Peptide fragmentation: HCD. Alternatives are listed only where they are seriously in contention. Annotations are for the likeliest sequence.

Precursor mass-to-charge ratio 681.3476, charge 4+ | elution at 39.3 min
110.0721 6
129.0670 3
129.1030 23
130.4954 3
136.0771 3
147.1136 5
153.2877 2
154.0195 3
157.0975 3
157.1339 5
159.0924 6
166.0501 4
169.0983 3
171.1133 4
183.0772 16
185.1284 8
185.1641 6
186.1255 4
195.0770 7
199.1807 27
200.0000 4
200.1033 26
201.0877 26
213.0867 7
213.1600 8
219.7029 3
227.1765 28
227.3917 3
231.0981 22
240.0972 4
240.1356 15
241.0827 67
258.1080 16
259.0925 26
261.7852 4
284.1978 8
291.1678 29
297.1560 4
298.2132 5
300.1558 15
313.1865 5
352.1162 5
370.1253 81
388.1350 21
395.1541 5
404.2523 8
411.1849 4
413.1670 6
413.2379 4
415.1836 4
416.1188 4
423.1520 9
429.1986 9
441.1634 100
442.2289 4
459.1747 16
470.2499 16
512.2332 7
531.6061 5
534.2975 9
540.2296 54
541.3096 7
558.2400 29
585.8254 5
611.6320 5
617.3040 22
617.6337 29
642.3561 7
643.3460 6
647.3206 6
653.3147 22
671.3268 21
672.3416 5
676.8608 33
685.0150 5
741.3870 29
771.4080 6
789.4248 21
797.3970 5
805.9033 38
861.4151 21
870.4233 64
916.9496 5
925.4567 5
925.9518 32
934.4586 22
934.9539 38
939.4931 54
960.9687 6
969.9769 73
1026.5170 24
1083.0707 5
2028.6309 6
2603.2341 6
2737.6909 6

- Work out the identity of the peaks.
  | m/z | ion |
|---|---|
| 441.1634 | b4-H2O |
| 370.1253 | b3-H2O |
| 969.9769 | y18++ |
| 241.0827 | b2-H2O |
| 870.4233 | y16++ |
| 939.4931 | y9 |
| 540.2296 | b5-H2O |
| 805.9033 | y15++ |
| 934.9539 | y17++ isotope |
| 676.8608 | y13++ |
| 925.9518 | y17-NH3++ |
| 291.1678 | y3 |
| 741.3870 | y14++ |
| 558.2400 | b5 |
| 227.1765 | internal-IL |
| 199.1807 | internal-IL-CO |
| 200.1033 | internal-AQ |
| 201.0877 | internal-EA |
| 259.0925 | b2 |
| 1026.5170 | y19++ |
| 129.1030 | y1-H2O |
| 934.4586 | y17++ |
| 231.0981 | a2 |
| 653.3147 | b6-H2O |
| 388.1350 | b3 |
| 671.3268 | b6 |
| 861.4151 | y16-H2O++ |
| 258.1080 | internal-QE |
| 470.2499 | y9++ |
| 183.0772 | internal-EA-H2O |
| 459.1747 | b4 |
| 300.1558 | internal-EAV |
| 429.1986 | internal-EEAV |
| 534.2975 | y10++ |
| 404.2523 | y4 |
| 185.1284 | internal-LA |
| 284.1978 | internal-AVI |
| 213.1600 | internal-VI |
| 541.3096 | y5 |
| 642.3561 | y6 |
| 960.9687 | y18-H2O++ |
| 185.1641 | internal-VI-CO |
| 110.0721 | imm(H) |
| 771.4080 | y7 |
| 925.4567 | y17-H2O++ |
| 313.1865 | internal-LAQ |
| 797.3970 | y15-NH3++ |
| 1083.0707 | y20++ |
| 157.1339 | internal-LA-CO |
| 298.2132 | internal-ILA |
| 147.1136 | y1 |
| 415.1836 | internal-EEGV |
| 413.2379 | internal-EAVI |
| 240.0972 | internal-QE-H2O |
| 186.1255 | y2-H2O |
| 442.2289 | internal-LAQE |
| 171.1133 | internal-AV |
| 169.0983 | internal-PA |
| 157.0975 | internal-GV |

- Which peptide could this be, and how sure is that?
  1. EEEAVILAQEEEGVEKPAETHLSGK - 90%